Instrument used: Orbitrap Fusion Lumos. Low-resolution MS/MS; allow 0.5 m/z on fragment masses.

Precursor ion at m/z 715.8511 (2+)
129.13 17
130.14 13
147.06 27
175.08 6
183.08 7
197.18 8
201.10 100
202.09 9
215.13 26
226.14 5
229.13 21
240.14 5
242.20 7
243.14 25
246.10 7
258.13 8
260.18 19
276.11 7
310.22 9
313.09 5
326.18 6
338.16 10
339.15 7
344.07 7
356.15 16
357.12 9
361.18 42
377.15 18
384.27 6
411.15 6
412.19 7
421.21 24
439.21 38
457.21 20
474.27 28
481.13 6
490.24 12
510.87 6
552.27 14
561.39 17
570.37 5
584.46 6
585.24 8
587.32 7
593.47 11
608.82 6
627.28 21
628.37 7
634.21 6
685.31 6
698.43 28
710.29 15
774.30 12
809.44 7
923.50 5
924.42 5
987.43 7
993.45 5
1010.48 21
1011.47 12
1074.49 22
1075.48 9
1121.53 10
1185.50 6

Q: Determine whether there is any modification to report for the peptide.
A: Yes, it has oxidation on M7.

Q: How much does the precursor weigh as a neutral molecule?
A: The neutral mass is 1429.688 Da, from (m/z − 1.00728) × 2.

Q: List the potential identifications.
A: DLQSNVM[Oxidation]HLTEK
Confidence: 0.99

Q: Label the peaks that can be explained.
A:
| m/z | ion |
|---|---|
| 129.13 | y1-H2O |
| 147.06 | y1 |
| 201.10 | a2 |
| 229.13 | b2 |
| 258.13 | y2-H2O |
| 276.11 | y2 |
| 357.12 | b3 |
| 377.15 | y3 |
| 490.24 | y4 |
| 627.28 | y5 |
| 628.37 | y5 iso1 |
| 774.30 | y6 |
| 923.50 | b8-H2O |
| 924.42 | b8-NH3 |
| 987.43 | y8 |
| 1074.49 | y9 |
| 1075.48 | y9 iso1 |
| 1185.50 | y10-NH3 |